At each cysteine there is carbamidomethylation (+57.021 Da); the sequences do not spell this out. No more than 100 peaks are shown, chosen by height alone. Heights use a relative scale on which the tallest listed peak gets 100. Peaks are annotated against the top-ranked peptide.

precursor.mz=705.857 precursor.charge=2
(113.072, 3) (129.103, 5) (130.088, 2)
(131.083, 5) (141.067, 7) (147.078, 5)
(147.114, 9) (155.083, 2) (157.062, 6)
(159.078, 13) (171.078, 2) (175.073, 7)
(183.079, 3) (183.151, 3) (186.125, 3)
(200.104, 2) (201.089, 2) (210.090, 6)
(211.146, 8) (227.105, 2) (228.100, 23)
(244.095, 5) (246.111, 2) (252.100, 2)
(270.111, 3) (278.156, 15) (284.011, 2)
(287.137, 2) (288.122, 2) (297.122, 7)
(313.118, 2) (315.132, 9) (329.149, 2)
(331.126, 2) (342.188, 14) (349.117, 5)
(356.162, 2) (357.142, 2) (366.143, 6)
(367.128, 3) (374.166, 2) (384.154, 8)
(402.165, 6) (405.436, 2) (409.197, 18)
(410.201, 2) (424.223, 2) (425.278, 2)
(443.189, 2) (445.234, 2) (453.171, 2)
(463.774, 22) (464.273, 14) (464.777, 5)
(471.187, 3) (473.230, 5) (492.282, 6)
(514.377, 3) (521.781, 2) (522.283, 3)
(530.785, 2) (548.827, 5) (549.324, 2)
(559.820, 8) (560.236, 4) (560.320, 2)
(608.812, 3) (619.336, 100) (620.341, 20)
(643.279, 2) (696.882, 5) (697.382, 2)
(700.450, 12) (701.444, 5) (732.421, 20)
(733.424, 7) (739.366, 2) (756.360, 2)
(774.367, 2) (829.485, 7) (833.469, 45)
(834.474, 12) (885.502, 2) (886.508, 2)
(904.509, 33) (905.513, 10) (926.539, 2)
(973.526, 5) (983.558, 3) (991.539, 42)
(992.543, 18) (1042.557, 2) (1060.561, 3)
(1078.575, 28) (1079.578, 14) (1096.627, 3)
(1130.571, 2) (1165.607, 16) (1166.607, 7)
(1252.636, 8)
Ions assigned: y1-H2O (129.103), y1-NH3 (130.088), a2 (131.083), b2-H2O (141.067), int. SS-CO (147.078), y1 (147.114), int. SS-H2O (157.062), b2 (159.078), int. SS (175.073), int. LP-CO (183.151), int. LP (211.146), b3-H2O (228.100), b3 (246.111), y2 (278.156), b4-H2O (315.132), int. PLM (342.188), b5-H2O (402.165), y3 (409.197), y3 isotope (410.201), int. TLPL (425.278), int. PLMM (473.230), y4 (522.283), y10-H2O++ (530.785), b7-H2O (560.236), y5 (619.336), y5 isotope (620.341), y6 (732.421), y6 isotope (733.424), b9-H2O (774.367), y7 (833.469), y7 isotope (834.474), y8 (904.509), y8 isotope (905.513), y9-H2O (973.526), y9 (991.539), y9 isotope (992.543), y10-H2O (1060.561), y10 (1078.575), y10 isotope (1079.578), y11 (1165.607), y11 isotope (1166.607), y12 (1252.636)
Peptide: GTSSSSATLPLMMK (99%)
Modifications: none | Protein: Neutral amino acid transporter B(0) (SLC1A5, Q15758) | Location: 349-362 | Protein's organism: Homo sapiens | Stretches of unproven order: G1-T2

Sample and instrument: Sample: Homo sapiens. Tandem mass spectra were obtained by HCD.